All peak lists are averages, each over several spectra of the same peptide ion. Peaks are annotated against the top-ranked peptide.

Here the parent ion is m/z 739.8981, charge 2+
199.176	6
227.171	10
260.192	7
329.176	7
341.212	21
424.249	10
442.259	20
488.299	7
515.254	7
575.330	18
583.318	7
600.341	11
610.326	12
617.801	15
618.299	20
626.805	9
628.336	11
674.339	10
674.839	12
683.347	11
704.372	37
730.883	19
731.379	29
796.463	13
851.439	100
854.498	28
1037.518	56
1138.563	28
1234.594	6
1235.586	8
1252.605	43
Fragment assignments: y2 +LK = 260.192, y4 +EV = 488.299, y5 +S = 575.330, y6 +E = 704.372, y7 +F = 851.439, y8 +W = 1037.518, y9 +T = 1138.563, y10 +N = 1252.605, y10^2 = 626.805, y11^2 +L = 683.347, b2 +IL = 227.171, b3 +N = 341.212, b4 +T = 442.259, b5 +W = 628.336, y10-H2O = 1234.594, y10-NH3 = 1235.586, y10-H2O^2 = 617.801, y10-NH3^2 = 618.299, y11-H2O^2 = 674.339, y11-NH3^2 = 674.839, b4-H2O = 424.249, b5-H2O = 610.326, a2 = 199.176, a5 = 600.341, precursor-H2O^2 = 730.883, precursor-NH3^2 = 731.379, int. LNT = 329.176, int. LNTW = 515.254
Assignment: ILNTWFESEVLK
Match confidence: 99%
Other possibilities: none
Modifications: none
Calculated mass: 1477.7817 Da
Backbone bonds with an ion: 9 of 11

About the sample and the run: Taxonomy: Zea mays. The data were collected using CID fragmentation.